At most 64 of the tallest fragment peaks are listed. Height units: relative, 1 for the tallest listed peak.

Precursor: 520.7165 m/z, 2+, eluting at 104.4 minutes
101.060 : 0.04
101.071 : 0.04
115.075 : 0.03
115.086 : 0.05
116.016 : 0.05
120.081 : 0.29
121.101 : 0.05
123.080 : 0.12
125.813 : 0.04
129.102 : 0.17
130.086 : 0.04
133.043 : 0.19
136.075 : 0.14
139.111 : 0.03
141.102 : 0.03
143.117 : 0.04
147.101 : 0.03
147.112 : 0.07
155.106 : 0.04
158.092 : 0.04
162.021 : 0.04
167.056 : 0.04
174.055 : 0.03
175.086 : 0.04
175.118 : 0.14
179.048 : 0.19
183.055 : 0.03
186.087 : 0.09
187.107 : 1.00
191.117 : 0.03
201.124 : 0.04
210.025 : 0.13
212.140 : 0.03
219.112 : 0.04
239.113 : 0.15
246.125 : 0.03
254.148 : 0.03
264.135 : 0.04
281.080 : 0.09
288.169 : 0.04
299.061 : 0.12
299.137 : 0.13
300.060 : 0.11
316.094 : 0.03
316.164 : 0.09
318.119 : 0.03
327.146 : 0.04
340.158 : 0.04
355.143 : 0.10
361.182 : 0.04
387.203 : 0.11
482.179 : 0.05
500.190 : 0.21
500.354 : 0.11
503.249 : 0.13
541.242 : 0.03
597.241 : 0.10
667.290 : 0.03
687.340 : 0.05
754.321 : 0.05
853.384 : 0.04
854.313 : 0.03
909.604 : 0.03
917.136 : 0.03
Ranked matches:
#1 THTC[+57.0215]PPC[+57.0215]PA - 95%
Intensity explained: 35%
Bond coverage: 5 of 8
Precursor neutral mass: 1039.418 Da
Ion assignments: 187.107 is y_2+ | 541.242 is y_5+ | 239.113 is b_2+ | 340.158 is b_3+ | 500.190 is b_4+ | 597.241 is b_5+ | 854.313 is b_7+ | 482.179 is b_4-H2O+ | 355.143 is int. C[+57.0215]PP | 133.043 is Imm-C(cam)

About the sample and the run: Species in the dataset: Mycobacterium tuberculosis and Homo sapiens. Experimental condition: extract: FASP tryptic digest. The enzyme used for digestion was trypsin. Instrument: Q Exactive; fragmentation: HCD.